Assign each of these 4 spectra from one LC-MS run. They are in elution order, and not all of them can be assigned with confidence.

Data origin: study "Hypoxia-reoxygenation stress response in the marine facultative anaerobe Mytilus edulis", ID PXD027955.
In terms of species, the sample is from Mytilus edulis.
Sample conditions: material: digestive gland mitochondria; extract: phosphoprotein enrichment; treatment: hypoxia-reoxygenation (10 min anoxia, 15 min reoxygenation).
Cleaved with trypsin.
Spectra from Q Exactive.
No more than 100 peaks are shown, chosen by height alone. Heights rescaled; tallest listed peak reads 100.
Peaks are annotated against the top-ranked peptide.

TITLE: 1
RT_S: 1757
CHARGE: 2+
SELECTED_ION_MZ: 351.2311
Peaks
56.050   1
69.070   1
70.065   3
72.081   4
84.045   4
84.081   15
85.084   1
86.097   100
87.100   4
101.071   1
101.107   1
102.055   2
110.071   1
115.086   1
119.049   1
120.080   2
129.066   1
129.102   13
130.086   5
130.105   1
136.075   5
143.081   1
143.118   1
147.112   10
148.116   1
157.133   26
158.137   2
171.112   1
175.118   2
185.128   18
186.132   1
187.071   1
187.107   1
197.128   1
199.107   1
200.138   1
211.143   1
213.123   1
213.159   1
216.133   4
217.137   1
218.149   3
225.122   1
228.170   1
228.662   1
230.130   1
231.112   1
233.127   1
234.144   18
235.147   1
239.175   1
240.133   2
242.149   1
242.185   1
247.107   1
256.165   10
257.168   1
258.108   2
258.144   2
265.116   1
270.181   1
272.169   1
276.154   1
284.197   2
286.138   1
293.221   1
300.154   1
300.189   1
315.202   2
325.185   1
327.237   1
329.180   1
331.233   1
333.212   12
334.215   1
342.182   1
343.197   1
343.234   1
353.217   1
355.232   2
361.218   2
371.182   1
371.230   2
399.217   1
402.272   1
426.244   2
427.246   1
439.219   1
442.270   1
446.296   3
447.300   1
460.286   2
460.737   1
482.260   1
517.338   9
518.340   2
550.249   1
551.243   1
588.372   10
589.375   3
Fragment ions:
  147.112 y1+ +K
  234.144 y2+ +S
  333.212 y3+ +V
  446.296 y4+ +I
  517.338 y5+ +A
  588.372 y6+ +A
  185.128 b2+ +LA
  256.165 b3+ +A
  129.102 y1-H2O+
  130.086 y1-NH3+
  216.133 y2-H2O+
  315.202 y3-H2O+
  157.133 a2+
  228.170 a3+
  115.086 internal AA-CO
  143.081 internal AA
  187.107 internal VS
  213.159 internal IV
  284.197 internal AIV
  300.189 internal IVS
  355.232 internal AAIV
  371.230 internal AIVS
  72.081 imm. V
  84.081 imm. K-NH3
  86.097 imm. L/I
  101.107 imm. K
  85.084 imm. K-NH3 isotope
  87.100 imm. L/I isotope
  130.105 y1-H2O+ isotope
  148.116 y1+ isotope
  158.137 a2+ isotope
  186.132 b2+ isotope
  217.137 y2-H2O+ isotope
  235.147 y2+ isotope
  257.168 b3+ isotope
  334.215 y3+ isotope
  447.300 y4+ isotope
  518.340 y5+ isotope
  589.375 y6+ isotope
Candidate: LAAIVSK
Estimated confidence: probable, 95%
Mods: none
Elemental formula: C32H60N8O9
Mass error: -1.0 ppm
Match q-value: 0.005
Residues the ladder does not order: none

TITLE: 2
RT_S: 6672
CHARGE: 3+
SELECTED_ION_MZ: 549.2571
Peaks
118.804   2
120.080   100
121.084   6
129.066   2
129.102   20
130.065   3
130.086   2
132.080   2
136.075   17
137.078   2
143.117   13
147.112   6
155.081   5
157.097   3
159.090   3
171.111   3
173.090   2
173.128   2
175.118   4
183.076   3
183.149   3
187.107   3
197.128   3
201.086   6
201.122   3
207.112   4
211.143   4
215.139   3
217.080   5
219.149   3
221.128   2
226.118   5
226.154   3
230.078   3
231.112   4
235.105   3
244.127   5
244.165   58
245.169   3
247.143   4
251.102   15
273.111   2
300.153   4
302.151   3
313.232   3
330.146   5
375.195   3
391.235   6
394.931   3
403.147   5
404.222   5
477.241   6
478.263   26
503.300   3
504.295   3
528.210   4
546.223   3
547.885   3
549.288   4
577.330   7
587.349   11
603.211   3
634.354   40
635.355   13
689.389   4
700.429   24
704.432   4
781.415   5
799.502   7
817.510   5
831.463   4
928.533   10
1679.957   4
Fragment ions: none
Candidate: unassigned

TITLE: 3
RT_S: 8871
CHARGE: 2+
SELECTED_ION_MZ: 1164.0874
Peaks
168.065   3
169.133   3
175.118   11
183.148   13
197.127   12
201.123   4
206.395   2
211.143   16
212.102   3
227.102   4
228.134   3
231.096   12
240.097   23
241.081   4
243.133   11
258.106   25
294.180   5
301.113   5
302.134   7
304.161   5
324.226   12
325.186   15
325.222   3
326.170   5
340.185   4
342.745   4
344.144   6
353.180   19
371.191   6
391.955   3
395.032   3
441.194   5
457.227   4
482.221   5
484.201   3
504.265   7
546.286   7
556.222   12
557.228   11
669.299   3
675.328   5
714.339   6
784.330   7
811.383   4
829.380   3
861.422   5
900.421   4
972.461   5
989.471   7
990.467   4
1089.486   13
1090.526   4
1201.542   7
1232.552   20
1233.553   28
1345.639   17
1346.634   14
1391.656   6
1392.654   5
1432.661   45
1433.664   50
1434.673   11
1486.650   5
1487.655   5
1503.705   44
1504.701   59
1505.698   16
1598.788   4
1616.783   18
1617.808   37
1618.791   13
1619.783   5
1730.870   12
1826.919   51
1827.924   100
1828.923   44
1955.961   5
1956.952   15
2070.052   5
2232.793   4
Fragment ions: none
Candidate: not identified

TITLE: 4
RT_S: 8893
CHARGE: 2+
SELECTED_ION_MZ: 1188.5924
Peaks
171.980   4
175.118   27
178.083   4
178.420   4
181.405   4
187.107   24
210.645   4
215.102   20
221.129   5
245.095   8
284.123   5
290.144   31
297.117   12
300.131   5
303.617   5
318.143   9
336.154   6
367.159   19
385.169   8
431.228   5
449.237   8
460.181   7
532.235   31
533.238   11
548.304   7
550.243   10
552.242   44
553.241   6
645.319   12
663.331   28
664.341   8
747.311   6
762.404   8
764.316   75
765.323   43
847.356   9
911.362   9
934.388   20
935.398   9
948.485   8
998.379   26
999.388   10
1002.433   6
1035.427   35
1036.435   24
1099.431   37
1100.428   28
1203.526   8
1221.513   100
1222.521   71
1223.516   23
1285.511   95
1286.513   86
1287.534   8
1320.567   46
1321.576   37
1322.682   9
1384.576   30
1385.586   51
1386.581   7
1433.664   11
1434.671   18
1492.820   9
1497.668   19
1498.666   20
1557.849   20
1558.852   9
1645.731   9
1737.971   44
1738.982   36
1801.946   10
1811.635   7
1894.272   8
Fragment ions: none
Candidate: no confident match